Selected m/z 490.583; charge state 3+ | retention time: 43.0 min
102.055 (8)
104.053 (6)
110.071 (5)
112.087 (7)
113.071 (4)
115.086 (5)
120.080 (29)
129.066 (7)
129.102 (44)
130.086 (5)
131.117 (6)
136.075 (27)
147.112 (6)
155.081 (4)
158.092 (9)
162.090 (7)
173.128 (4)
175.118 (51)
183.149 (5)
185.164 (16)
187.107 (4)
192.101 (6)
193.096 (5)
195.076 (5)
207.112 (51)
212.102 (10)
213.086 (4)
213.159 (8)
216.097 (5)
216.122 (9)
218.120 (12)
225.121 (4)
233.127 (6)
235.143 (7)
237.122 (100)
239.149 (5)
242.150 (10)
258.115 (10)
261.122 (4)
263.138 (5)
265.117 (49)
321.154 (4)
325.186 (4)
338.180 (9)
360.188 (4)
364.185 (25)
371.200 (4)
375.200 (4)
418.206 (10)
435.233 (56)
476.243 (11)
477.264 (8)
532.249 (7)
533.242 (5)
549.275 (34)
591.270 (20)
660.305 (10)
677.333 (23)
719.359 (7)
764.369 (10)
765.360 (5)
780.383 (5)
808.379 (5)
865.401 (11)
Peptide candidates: {"TYVLQTSQNPYR": "secure, 99%"}
Modified residues: none
Calculated monoisotopic mass: 1468.7310 Da
Explained intensity: 61%
Bond coverage: 9 of 11
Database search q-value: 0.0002
Protein: Putative monohem cytochrome c (NITMOv2_3641, A0A0K2GGE8)
Residues: 188-199
Order not shown by the fragments: T1-Y2, Q5-T6
Peaks accounted for: y1 (175.118), y2 (338.180), y3 (435.233), y3^2+ (218.120), y4 (549.275), y5 (677.333), y6 (764.369), b2 (265.117), b3 (364.185), b4 (477.264), y1-NH3 (158.092), y2-NH3 (321.154), y3-NH3 (418.206), y4-NH3 (532.249), y5-NH3 (660.305), a2 (237.122), internal VL-CO (185.164), internal NP (212.102), internal VL (213.159), internal SQ (216.097), internal PY-CO (233.127), internal YV-CO (235.143), internal LQ (242.150), internal PY (261.122), internal YV (263.138), immonium R-NH3 (112.087), immonium Y (136.075)

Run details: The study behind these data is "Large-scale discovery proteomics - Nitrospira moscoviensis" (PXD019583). Organism(s): Nitrospira moscoviensis. The sample: run type: fraction series; strain: M-1; genome: NZ_CP011801.1; material: cells; medium: NOB mineral salts medium with nitrite; setting: membrane bioreactor, steady state; extract: soluble protein fraction, high pH reversed-phase fractionated; fraction: high pH fraction 3. Proteins were cut into peptides with trypsin. The mass spectrometer was Q Exactive.